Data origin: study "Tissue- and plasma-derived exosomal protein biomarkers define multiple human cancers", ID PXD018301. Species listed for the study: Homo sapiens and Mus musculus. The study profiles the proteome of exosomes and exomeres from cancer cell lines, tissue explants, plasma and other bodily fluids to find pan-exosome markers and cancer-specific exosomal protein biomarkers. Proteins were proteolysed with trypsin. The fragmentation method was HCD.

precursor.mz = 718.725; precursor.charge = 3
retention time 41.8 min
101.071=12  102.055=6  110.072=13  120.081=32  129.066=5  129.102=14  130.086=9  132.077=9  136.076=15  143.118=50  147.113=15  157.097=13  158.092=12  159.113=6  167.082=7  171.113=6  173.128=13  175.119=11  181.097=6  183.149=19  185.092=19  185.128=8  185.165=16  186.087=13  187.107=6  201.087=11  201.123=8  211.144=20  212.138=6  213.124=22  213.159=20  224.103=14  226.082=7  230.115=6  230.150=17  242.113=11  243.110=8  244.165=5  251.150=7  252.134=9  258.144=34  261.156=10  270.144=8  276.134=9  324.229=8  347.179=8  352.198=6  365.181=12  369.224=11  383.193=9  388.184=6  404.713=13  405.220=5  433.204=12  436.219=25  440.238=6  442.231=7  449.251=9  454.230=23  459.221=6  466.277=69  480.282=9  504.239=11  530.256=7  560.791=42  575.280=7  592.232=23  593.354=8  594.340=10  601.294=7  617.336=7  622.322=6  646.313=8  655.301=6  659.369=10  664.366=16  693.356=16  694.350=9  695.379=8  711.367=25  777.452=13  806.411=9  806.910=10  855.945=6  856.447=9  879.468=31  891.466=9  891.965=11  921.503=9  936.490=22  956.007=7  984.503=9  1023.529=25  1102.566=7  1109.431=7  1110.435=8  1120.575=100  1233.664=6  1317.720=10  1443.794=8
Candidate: [Carbamidomethyl]-LSPSPTAPILPSGPSTQPPPR (likely, 80%); else something else (long shot, 20%)
Annotated peaks: 101.071 [immonium Q], 143.118 [a1], 157.097 [int SP-CO], 158.092 [y1-NH3], 167.082 [int SP-H2O], 171.113 [b1], 175.119 [y1], 183.149 [int PI-CO], 185.092 [int SP], 211.144 [int PI], 224.103 [int PSG-H2O], 230.115 [int TQ], 230.150 [a2], 242.113 [int PSG], 252.134 [int PTA-H2O], 258.144 [b2], 270.144 [int PTA], 324.229 [int PIL], 352.198 [y3-NH3], 369.224 [y3], 383.193 [int PSPT], 440.238 [y8++], 442.231 [b4], 449.251 [y4-NH3], 454.230 [int PSPTA], 466.277 [y4], 480.282 [int PTAPI], 560.791 [y11++], 594.340 [y5], 617.336 [y12++], 622.322 [b6-H2O], 693.356 [b7-H2O], 695.379 [y6], 711.367 [b7], 879.468 [y8], 891.965 [y18-NH3++], 921.503 [b9], 936.490 [y9], 1023.529 [y10], 1102.566 [y11-H2O], 1120.575 [y11], 1233.664 [y12], 1443.794 [y14]